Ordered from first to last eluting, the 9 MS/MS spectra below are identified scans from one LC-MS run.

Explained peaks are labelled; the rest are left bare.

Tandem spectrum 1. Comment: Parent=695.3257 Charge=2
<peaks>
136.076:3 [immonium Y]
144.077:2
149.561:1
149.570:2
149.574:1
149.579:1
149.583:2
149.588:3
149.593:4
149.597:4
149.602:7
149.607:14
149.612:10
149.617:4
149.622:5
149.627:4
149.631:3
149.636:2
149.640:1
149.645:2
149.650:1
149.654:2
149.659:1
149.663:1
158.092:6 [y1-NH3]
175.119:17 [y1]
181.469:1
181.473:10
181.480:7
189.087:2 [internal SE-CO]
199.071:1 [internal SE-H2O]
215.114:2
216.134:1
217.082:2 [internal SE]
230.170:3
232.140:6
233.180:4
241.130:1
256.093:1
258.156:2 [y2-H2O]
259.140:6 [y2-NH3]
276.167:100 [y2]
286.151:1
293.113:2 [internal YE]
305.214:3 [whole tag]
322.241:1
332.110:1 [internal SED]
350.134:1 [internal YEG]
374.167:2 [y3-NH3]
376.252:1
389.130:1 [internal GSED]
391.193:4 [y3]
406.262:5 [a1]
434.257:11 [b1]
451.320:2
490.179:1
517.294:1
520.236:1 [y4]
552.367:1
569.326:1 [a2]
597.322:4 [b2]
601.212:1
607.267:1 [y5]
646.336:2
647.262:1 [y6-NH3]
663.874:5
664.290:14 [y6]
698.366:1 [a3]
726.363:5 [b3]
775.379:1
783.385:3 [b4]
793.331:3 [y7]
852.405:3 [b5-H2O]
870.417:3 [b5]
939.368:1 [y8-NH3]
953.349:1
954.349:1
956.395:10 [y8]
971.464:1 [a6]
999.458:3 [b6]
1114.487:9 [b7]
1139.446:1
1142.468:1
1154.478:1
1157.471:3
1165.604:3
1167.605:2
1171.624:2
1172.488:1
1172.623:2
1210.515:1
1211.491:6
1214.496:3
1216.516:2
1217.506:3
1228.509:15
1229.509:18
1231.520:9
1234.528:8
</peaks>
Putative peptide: [+304.2071]-EYEGSEDTR (secure)
Modifications: a TMTpro tag on the N-terminus | Precursor error: -0.9 ppm | Share of listed intensity explained: 52% | Residues the ladder does not order: none

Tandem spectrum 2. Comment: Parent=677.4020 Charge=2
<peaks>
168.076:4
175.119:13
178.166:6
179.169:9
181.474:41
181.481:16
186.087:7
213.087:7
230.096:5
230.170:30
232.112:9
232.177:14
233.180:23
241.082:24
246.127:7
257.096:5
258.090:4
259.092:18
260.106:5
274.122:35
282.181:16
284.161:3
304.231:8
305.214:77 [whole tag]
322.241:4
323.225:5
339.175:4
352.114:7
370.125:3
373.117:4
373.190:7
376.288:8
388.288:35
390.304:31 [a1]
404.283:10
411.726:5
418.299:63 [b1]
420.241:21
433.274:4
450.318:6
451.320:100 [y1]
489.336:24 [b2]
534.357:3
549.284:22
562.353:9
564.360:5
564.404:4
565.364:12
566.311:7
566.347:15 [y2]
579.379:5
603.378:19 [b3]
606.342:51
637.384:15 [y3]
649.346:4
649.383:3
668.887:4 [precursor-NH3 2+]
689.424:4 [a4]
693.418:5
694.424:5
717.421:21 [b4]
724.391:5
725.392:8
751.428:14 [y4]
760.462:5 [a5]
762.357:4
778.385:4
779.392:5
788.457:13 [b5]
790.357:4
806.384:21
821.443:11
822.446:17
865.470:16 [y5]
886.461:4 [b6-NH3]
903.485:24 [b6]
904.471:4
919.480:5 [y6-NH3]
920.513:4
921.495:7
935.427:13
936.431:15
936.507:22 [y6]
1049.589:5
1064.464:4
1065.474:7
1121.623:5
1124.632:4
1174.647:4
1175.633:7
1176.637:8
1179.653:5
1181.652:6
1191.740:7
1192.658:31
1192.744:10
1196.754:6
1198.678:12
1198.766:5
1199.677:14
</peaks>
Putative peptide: [+304.2071]-LANNADK[+304.2071] (secure)
Modifications: a TMTpro tag on the N-terminus and a TMTpro tag on K7 | Precursor error: -1.1 ppm | Share of listed intensity explained: 36% | Residues the ladder does not order: none
Probable second peptide in the scan: [+304.2071]-DEQEEEEAANQK[+304.2071] (3+), giving b2 549.28, y2 579.38, y3 693.42, b4 806.38, b5 935.43, b6 1064.46

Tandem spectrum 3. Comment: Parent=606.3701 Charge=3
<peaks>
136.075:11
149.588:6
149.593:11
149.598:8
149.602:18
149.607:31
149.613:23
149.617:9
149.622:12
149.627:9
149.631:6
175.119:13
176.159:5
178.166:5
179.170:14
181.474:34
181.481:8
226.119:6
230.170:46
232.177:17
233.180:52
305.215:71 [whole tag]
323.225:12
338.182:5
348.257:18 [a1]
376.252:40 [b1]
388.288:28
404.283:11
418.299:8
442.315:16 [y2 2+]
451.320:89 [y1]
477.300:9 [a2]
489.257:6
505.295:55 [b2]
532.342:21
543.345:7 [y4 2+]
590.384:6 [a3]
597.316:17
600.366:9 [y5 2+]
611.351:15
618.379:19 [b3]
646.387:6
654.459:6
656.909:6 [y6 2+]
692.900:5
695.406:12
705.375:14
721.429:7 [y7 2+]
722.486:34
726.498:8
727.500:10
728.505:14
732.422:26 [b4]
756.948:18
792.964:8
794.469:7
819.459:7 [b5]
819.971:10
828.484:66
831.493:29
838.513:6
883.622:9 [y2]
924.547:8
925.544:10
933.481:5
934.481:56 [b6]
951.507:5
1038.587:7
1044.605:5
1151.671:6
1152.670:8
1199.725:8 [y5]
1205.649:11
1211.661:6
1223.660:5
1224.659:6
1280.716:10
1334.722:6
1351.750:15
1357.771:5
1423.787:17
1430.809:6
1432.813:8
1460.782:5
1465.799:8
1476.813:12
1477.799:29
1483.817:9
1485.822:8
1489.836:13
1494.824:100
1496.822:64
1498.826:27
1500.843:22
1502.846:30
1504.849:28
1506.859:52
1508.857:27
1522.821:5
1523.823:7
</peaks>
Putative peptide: [+304.2071]-AELNSDK[+304.2071]K[+304.2071] (secure)
Modifications: a TMTpro tag on the N-terminus, a TMTpro tag on K7 and a TMTpro tag on K8 | Precursor error: +0.5 ppm | Share of listed intensity explained: 26% | Residues the ladder does not order: none

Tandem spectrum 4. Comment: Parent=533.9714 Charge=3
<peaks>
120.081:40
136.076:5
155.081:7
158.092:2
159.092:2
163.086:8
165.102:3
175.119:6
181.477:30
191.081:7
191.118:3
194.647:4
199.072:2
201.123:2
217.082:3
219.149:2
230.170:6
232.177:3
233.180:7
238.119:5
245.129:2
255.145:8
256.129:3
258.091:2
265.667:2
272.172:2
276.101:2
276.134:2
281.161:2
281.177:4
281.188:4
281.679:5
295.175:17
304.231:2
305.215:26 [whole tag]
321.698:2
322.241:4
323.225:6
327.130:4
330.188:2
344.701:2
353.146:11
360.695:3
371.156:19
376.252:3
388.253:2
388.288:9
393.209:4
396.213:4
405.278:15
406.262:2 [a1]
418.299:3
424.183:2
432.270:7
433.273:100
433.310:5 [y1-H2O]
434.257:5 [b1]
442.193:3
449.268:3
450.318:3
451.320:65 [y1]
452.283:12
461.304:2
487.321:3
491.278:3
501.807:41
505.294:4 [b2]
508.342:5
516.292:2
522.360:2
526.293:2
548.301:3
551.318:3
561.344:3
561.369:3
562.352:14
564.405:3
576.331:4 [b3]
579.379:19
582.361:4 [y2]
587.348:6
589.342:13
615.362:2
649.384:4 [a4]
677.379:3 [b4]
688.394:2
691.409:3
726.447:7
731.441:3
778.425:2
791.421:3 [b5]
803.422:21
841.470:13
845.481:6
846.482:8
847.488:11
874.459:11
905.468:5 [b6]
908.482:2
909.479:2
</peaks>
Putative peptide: [+304.2071]-EAATNNLMK[+304.2071] (probable)
Modifications: a TMTpro tag on the N-terminus and a TMTpro tag on K9 | Precursor error: -1.5 ppm | Share of listed intensity explained: 17% | Residues the ladder does not order: none
Probable second peptide in the scan: [+304.2071]-QPGTDAFQK[+304.2071] (3+), giving y2 579.38, b3 587.35, b4 688.39, y3 726.45, b5 803.42, b6 874.46

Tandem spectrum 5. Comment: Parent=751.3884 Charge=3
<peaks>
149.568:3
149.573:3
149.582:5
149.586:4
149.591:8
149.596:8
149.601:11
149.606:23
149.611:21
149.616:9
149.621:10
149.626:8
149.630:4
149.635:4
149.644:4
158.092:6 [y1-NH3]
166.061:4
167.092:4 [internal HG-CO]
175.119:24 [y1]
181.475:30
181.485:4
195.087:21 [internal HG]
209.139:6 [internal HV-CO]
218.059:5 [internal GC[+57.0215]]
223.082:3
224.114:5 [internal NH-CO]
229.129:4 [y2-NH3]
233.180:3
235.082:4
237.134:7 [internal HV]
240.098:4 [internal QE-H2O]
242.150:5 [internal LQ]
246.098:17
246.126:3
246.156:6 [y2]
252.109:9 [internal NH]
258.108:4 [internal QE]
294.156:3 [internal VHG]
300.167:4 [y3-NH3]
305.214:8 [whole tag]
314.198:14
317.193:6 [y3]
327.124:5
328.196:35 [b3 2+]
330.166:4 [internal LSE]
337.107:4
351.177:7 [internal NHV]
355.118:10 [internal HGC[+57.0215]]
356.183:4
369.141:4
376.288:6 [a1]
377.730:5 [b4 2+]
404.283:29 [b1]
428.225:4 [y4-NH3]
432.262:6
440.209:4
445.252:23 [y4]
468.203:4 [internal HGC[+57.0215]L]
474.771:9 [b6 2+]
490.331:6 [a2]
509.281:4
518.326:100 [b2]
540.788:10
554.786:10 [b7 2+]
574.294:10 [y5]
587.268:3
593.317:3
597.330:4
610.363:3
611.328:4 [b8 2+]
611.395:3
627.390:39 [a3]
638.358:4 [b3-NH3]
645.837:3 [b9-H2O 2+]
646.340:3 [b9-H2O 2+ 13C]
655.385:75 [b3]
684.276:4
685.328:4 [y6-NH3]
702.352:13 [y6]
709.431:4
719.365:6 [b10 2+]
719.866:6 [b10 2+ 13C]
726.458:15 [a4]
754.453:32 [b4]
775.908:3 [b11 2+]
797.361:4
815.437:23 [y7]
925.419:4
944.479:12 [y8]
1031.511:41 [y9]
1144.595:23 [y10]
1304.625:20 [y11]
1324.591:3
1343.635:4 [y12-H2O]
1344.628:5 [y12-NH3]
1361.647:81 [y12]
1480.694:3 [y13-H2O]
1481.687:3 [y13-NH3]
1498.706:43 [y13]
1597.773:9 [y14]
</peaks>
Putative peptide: [+304.2071]-VNHVHGC[+57.0215]LSELQEQAAR (secure)
Modifications: a TMTpro tag on the N-terminus and carbamidomethylation on C7 | Precursor error: -0.8 ppm | Share of listed intensity explained: 76% | Organism: Mus musculus | Residues the ladder does not order: none

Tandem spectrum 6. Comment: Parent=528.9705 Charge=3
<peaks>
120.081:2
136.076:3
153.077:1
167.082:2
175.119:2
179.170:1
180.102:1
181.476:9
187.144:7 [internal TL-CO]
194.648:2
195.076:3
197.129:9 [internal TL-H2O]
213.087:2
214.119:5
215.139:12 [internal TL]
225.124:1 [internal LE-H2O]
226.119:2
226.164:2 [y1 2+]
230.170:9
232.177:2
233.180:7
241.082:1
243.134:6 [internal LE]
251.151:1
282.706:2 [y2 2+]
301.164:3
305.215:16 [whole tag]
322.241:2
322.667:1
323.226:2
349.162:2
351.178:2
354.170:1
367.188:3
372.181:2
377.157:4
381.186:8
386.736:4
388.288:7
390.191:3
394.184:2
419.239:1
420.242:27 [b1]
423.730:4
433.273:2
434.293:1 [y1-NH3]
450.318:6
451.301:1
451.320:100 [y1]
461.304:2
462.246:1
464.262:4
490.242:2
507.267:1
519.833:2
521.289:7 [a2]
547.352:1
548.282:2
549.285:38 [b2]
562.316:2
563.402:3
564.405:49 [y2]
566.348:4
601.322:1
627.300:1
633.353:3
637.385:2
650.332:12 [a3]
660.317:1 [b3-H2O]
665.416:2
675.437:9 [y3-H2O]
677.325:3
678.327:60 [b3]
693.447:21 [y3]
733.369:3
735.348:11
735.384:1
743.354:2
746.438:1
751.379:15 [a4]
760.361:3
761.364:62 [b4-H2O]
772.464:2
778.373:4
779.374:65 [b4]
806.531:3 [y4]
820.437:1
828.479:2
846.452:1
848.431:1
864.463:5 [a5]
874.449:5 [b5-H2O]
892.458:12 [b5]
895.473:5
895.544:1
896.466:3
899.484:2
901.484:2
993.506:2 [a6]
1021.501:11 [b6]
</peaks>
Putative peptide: [+304.2071]-DEETLELK[+304.2071] (secure)
Modifications: a TMTpro tag on the N-terminus and a TMTpro tag on K8 | Precursor error: -0.4 ppm | Share of listed intensity explained: 74% | Residues the ladder does not order: none

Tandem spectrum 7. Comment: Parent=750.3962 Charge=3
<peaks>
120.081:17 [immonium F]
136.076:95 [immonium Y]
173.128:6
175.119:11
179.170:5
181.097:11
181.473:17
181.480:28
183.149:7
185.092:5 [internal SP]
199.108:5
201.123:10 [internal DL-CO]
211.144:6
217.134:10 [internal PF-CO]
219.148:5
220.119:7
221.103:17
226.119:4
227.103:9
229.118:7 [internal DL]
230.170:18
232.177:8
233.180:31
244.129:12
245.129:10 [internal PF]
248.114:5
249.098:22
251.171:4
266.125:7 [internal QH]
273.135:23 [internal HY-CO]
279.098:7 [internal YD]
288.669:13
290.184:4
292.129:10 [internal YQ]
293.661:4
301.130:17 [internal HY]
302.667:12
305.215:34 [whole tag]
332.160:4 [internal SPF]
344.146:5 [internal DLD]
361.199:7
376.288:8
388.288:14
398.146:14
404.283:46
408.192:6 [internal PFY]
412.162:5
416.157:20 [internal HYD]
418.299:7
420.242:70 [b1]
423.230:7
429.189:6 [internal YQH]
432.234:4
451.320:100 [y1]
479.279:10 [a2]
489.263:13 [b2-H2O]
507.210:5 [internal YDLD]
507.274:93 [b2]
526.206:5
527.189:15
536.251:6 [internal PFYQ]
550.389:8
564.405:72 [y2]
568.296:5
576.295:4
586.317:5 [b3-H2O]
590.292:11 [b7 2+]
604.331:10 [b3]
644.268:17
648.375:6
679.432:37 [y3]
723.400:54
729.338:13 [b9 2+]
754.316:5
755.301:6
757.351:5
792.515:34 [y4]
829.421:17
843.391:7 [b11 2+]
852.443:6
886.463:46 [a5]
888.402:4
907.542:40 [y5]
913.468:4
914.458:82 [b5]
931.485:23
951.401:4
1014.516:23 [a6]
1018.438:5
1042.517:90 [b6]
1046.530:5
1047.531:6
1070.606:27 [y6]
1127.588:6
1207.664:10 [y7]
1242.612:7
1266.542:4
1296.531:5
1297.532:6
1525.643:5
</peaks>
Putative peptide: [+304.2071]-DSPFYQHYDLDLK[+304.2071] (secure)
Modifications: a TMTpro tag on the N-terminus and a TMTpro tag on K13 | Precursor error: +0.3 ppm | Share of listed intensity explained: 64% | Residues the ladder does not order: F4-Y5

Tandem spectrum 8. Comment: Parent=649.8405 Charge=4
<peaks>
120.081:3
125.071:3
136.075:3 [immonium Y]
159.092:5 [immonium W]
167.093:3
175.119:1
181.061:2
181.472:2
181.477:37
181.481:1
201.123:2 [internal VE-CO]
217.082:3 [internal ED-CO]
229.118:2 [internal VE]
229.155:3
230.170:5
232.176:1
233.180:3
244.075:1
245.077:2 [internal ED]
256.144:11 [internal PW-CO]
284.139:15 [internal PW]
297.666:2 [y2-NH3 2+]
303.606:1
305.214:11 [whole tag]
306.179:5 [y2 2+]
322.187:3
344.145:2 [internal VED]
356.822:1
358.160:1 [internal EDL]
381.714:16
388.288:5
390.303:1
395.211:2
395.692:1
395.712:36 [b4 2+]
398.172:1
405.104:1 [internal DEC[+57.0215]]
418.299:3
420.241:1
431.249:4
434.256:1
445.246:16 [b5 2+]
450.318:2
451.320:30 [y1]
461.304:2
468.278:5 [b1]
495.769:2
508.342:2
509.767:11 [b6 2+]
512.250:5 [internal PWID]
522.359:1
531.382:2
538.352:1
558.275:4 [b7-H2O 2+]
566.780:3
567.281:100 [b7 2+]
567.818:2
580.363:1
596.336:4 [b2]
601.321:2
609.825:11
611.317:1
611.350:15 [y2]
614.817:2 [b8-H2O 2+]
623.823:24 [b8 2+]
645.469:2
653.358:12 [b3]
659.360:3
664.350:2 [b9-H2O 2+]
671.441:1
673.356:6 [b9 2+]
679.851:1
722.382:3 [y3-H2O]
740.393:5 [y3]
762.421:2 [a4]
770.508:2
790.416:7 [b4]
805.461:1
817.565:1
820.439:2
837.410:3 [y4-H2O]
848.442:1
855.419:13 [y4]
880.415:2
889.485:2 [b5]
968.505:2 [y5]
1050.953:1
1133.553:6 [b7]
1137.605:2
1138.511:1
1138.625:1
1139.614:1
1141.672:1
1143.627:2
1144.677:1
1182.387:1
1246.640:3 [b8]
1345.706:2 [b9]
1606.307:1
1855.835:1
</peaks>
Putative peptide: [+304.2071]-YQGHVEDLVPWIDEC[+57.0215]K[+304.2071] (secure)
Modifications: a TMTpro tag on the N-terminus, carbamidomethylation on C15 and a TMTpro tag on K16 | Precursor error: +1.6 ppm | Share of listed intensity explained: 69% | Organism: Mus musculus | Residues the ladder does not order: P10-W11

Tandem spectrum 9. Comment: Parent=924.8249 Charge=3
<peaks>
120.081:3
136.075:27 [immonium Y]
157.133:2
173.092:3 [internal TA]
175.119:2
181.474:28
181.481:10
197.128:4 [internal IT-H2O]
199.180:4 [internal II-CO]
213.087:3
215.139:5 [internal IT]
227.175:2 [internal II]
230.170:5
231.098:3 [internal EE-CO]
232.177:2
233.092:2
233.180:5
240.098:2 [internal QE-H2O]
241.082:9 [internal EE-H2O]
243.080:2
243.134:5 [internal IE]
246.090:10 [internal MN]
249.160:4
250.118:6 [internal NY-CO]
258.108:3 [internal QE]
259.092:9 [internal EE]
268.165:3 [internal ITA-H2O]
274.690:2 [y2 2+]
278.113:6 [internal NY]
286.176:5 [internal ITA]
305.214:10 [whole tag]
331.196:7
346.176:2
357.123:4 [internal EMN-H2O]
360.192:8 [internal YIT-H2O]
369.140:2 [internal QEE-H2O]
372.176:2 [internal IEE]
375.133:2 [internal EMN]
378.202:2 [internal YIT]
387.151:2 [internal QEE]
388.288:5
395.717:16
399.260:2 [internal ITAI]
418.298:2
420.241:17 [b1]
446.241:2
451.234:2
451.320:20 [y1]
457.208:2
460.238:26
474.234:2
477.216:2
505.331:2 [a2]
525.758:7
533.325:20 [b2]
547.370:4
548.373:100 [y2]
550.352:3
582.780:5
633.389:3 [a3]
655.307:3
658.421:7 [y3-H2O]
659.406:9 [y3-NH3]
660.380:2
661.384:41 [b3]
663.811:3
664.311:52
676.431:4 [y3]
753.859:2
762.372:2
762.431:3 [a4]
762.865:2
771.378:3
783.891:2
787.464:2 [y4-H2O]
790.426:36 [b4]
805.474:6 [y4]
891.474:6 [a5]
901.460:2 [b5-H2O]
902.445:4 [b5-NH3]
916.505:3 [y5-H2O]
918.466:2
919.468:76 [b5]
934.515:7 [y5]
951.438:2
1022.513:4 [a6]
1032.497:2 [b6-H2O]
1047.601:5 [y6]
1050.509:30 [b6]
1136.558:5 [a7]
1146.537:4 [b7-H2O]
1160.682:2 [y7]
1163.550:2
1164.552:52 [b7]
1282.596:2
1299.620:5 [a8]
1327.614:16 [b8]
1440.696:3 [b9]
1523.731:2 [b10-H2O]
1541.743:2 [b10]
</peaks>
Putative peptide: [+304.2071]-DLQEEMNYITAIIEEQPK[+304.2071] (secure)
Modifications: a TMTpro tag on the N-terminus and a TMTpro tag on K18 | Precursor error: -0.7 ppm | Share of listed intensity explained: 73% | Organism: Mus musculus | Residues the ladder does not order: none

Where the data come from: The study covers Homo sapiens and Mus musculus. Experimental condition: run type: fraction series; material: hippocampus; tmt channels: wild type and Crbn knockout mice (4 each); fraction: 7. Digested with trypsin. The mass spectrometer used was Orbitrap Eclipse, with HCD as the fragmentation method.